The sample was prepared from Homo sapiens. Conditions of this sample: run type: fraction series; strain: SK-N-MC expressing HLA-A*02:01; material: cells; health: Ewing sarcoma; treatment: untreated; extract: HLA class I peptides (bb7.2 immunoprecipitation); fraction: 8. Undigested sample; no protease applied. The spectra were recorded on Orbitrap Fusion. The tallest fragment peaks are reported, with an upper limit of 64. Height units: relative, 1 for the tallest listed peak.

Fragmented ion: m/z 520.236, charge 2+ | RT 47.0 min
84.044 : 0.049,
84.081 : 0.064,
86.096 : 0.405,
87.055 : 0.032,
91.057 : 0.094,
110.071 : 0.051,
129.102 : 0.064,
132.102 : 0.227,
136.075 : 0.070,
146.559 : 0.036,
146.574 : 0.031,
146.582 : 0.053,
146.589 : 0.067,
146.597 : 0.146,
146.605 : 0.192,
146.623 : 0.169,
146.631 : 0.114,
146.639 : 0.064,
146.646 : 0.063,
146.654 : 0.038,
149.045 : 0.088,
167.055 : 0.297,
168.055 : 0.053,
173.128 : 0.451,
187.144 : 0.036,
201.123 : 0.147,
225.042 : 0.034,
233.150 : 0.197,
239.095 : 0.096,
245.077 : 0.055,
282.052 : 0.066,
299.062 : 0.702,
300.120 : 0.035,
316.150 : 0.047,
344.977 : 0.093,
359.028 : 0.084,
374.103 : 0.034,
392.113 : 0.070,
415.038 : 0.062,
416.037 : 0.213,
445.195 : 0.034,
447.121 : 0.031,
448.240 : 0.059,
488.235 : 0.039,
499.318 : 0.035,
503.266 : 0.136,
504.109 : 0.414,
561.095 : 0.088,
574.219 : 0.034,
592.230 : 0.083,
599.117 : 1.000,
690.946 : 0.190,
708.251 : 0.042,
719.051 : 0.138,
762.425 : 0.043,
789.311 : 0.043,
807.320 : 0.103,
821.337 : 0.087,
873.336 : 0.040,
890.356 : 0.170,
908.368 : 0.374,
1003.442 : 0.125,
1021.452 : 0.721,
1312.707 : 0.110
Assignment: SLDEM[Oxidation]SQTI
ID confidence: almost certain, 99%
Molecular formula: C41H70N10O19S
Share of listed intensity explained: 29%
Source protein: RB1-inducible coiled-coil protein 1 (RB1CC1, Q8TDY2)
Location: 624-632
Protein's organism: Homo sapiens
Order taken from the database: S1-L2, S6-Q7
Matched peaks: [(173.128, "a2+"), (86.096, "imm(L/I)"), (908.368, "b8+"), (132.102, "y1+"), (233.150, "y2+"), (890.356, "b8-H2O+"), (201.123, "b2+"), (807.320, "b7+"), (821.337, "y7-H2O+"), (592.230, "b5+"), (392.113, "internal DEM[Oxidation]"), (448.240, "y4+"), (84.044, "imm(E-H2O)"), (316.150, "b3+"), (789.311, "b7-H2O+"), (488.235, "p-CH4SO++"), (445.195, "b4+"), (574.219, "b5-H2O+"), (374.103, "internal DEM[Oxidation]-H2O")]